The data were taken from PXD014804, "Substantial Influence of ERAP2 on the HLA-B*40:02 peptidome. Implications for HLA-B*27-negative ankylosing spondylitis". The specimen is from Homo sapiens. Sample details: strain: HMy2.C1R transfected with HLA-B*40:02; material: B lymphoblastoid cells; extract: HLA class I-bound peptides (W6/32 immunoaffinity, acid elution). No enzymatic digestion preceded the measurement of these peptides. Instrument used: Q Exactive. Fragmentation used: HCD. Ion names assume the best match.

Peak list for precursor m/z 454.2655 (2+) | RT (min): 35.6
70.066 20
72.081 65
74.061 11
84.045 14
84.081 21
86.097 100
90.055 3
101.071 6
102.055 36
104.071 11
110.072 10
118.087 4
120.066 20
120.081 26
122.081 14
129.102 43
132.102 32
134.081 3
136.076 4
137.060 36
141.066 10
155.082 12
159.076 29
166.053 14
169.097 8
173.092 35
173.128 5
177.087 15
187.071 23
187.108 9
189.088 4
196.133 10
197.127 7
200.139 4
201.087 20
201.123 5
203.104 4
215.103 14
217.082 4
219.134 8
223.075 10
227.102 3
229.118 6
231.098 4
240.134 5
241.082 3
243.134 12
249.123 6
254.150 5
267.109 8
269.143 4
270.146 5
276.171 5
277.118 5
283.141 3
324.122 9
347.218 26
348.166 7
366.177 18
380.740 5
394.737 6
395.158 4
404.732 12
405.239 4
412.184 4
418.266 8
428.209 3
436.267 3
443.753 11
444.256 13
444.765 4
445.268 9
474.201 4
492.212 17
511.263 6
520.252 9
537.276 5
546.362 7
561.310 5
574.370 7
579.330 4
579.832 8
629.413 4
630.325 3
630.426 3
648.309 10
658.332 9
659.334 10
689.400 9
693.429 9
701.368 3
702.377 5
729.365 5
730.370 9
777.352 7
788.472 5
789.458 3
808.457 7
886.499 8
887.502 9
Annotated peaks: y(1)+ +T (120.07); y(2)+ +V (219.13); y(4)+ +AK (418.27); y(5)+ +K (546.36); y(6)+ +F (693.43); y(6)++ (347.22); y(7)+ +D (808.46); y(7)++ (404.73); b(2)+ +VD (215.10); b(6)+ (689.40); b(7)+ +V (788.47); b(7)++ (394.74); y(1)-H2O+ (102.06); y(2)-H2O+ (201.12); a(2)+ (187.11); immonium V (72.08); immonium T (74.06); immonium K-NH3 (84.08); immonium F (120.08)
Candidates:
#1 VDFKAKVT (0.99)
Calculated mass: 906.5175 Da; Precursor mass error: -1.1 ppm; Explained intensity: 27%; Backbone bonds with an ion: 6 of 7; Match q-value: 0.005; Taxon: Homo sapiens; Residues whose order the peaks leave open: A5-K6